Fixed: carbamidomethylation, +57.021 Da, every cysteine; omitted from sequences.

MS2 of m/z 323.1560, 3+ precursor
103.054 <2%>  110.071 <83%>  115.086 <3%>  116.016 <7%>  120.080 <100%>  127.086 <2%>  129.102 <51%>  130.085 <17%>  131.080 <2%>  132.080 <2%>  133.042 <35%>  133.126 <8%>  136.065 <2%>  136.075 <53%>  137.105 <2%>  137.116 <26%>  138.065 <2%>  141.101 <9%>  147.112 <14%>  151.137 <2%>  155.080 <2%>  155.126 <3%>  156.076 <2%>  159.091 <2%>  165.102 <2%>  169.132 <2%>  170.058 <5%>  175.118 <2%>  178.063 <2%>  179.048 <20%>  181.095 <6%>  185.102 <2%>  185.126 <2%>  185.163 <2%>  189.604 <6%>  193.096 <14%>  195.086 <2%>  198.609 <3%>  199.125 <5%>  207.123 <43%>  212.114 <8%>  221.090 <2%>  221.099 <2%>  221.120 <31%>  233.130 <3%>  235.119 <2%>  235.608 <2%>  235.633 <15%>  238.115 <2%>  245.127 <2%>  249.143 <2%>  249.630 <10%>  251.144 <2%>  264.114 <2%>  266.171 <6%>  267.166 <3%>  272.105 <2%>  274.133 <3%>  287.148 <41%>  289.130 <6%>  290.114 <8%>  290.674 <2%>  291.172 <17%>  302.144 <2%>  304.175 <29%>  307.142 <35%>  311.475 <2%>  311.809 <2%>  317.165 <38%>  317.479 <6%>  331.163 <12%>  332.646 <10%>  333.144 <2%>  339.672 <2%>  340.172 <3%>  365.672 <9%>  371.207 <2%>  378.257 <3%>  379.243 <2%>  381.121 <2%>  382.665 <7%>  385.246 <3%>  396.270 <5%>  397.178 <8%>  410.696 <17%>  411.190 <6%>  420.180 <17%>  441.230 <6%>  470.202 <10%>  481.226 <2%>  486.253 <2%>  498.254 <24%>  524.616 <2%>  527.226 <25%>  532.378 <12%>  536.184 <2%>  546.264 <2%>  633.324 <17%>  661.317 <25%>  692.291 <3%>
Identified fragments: y_1+ = 147.11, y_2+ = 307.14, y_3+ = 470.20, y_3++ = 235.61, y_4+ = 527.23, y_4++ = 264.11, y_5++ = 332.65, y_6++ = 410.70, y_6+++ = 274.13, b_2+ = 304.18, b_3+ = 441.23, b_3++ = 221.12, b_4+ = 498.25, b_4++ = 249.63, b_5+ = 661.32, b_5++ = 331.16, y_1-H2O+ = 129.10, y_1-NH3+ = 130.09, y_2-H2O+ = 289.13, y_2-NH3+ = 290.11, b_2-NH3+ = 287.15, b_3-H2O++ = 212.11, b_4-NH3+ = 481.23, a_5+ = 633.32, prec-NH3+++ = 317.48, int(GY-CO) = 193.10, int(HG) = 195.09, int(GY) = 221.09, int(GYC) = 381.12, imm(H) = 110.07, imm(F) = 120.08, imm(C(cam)) = 133.04, imm(Y) = 136.08
Sequence: FRHGYCK
Assignment confidence: confident
Formula: C43H62N14O10S | Calculated monoisotopic mass: 966.4494 Da | Precursor error: -3.3 ppm | Source protein: Serine/threonine-protein kinase RIO1 (RIOK1, Q9BRS2) | Location: 230-236 | Taxon: Homo sapiens | Order not fixed by the main ion series: none

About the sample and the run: Sample source (organism): Homo sapiens. Recorded for this sample: extract: whole proteome; method: triplex SILAC (light/medium/heavy), basic reversed-phase fractionation, Q Exactive; silac mix: light lenalidomide 1 uM, medium lenalidomide 10 uM, heavy DMSO; fraction: 19. Proteins were cut into peptides with trypsin. Fragmentation used: HCD.